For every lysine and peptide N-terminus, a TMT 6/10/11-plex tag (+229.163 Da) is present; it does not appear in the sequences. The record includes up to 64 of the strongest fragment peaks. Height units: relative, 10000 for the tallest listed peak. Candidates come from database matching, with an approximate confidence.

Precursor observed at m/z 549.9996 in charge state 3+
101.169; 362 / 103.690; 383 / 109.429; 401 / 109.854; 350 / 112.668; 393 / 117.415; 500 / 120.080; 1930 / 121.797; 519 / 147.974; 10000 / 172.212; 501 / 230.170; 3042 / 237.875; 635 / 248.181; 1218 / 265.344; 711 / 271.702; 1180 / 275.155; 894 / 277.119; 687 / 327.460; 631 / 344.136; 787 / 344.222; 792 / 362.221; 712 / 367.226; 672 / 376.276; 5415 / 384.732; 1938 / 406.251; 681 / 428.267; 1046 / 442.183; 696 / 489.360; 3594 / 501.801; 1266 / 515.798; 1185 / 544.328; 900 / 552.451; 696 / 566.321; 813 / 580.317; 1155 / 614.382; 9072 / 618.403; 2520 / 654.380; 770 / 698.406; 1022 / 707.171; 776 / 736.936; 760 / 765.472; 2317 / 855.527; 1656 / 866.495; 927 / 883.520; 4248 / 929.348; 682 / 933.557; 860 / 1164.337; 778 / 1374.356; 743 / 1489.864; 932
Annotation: 376.28 is y1 +K; 489.36 is y2 +L; 618.40 is y3 +E; 765.47 is y4 +F; 933.56 is y6 +PA; 614.38 is b3 +RLD; 883.52 is b6 +TPA; 515.80 is b7^2 +F; 580.32 is b8^2 +E; 566.32 is y8-H2O^2; 698.41 is b4-NH3; 866.50 is b6-NH3; 855.53 is a6; 544.33 is prec-NH3^3; 277.12 is FE internal; 120.08 is immonium F; 230.17 is tag ion
Call: RLDTPAFELK, probability 0.99
Molecular formula: C70[13C]8H128N16[15N]2O20
Precursor error: +0.5 ppm
Intensity explained: 55%
Bond coverage: 6 of 9
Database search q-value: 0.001

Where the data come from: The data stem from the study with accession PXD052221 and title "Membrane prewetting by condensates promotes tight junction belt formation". Sample species: Canis lupus familiaris. The sample: strain: MDCK-II. Digested with trypsin. Instrument for these spectra: Orbitrap Fusion Lumos.